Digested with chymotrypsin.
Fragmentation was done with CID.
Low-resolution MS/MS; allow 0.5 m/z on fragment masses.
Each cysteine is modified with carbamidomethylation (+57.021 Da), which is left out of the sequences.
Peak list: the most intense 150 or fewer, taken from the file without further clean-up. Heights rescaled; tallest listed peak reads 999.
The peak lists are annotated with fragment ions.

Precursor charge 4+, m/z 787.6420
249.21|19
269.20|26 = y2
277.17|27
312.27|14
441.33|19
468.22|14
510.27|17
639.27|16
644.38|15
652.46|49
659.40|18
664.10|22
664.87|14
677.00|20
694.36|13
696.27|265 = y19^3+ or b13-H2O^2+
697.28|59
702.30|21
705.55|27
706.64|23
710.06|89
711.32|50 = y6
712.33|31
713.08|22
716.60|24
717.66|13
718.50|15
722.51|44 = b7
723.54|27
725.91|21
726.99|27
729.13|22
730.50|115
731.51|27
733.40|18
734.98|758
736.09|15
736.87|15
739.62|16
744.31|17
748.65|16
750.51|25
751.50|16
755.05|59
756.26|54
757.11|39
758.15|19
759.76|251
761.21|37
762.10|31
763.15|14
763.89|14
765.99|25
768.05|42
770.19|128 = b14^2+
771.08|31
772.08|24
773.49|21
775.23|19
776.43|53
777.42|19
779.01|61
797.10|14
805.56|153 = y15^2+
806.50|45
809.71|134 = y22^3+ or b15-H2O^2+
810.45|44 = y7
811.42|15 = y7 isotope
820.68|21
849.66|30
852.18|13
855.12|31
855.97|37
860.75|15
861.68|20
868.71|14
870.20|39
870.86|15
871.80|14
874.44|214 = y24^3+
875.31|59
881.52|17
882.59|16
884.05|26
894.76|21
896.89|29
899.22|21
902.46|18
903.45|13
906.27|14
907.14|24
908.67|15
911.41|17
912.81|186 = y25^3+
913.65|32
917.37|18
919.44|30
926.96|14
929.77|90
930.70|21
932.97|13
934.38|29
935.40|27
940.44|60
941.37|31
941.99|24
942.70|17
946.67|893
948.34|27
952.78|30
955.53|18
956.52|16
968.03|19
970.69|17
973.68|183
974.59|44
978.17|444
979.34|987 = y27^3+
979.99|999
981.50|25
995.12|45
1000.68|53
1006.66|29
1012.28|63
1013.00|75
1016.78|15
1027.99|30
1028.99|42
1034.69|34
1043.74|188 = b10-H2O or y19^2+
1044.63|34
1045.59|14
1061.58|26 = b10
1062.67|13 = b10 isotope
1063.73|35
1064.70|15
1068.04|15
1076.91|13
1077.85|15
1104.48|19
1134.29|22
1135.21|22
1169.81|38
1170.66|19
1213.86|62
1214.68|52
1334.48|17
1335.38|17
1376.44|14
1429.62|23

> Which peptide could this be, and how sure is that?
IVVTDGHPLEGYKEPCGGLEDAVNEAKHL
Match confidence: very strong, 99%

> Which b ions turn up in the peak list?
b7, b10 and b14.

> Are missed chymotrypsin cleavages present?
The chain stayed uncut after L9, Y12 and L19, which makes 3.

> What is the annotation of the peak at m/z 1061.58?
Peak m/z 1061.58 -> b10: the first 10 residues (IVVTDGHPLE), charge 1+.

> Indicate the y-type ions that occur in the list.
y2, y6, y7, y15, y24, y25 and y27.